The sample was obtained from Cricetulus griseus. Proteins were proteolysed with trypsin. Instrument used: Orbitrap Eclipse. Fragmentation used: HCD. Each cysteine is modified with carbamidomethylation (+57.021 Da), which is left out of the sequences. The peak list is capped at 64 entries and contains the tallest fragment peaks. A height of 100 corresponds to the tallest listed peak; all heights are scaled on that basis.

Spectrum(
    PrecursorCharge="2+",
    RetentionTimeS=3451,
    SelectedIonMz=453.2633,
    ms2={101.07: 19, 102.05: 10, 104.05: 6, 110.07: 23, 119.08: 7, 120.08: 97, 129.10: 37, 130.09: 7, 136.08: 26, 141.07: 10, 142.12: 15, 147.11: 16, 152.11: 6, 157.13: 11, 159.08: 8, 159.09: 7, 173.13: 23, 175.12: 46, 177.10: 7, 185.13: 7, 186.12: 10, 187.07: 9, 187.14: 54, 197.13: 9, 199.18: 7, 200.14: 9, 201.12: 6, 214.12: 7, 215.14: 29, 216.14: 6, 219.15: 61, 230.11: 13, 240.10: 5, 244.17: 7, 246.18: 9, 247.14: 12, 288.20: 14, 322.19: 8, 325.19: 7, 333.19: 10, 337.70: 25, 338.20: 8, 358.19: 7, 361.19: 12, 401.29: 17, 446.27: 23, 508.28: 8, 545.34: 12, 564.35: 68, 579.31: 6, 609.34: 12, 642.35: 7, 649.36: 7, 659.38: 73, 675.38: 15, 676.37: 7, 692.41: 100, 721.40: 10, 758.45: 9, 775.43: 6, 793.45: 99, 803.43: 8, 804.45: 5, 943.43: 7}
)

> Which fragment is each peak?
120.08 -> Imm-F, 175.12 -> y1, 219.15 -> a2, 247.14 -> b2, 333.19 -> y3, 361.19 -> b3, 446.27 -> y4, 545.34 -> y5, 659.38 -> y6, 758.45 -> y7

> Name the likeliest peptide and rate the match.
1. FVNVISAR: confident

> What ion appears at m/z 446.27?
m/z 446.27 is due to y4, that is, the last 4 residues (ISAR), charge 1+.

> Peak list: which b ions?
b2 and b3.

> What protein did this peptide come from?
N-acetylglucosamine-1-phosphodiester alpha-N-acetylglucosaminidase (Nagpa, A0A8C2QPA0), residues 234 to 241 (shared; other genes: 1).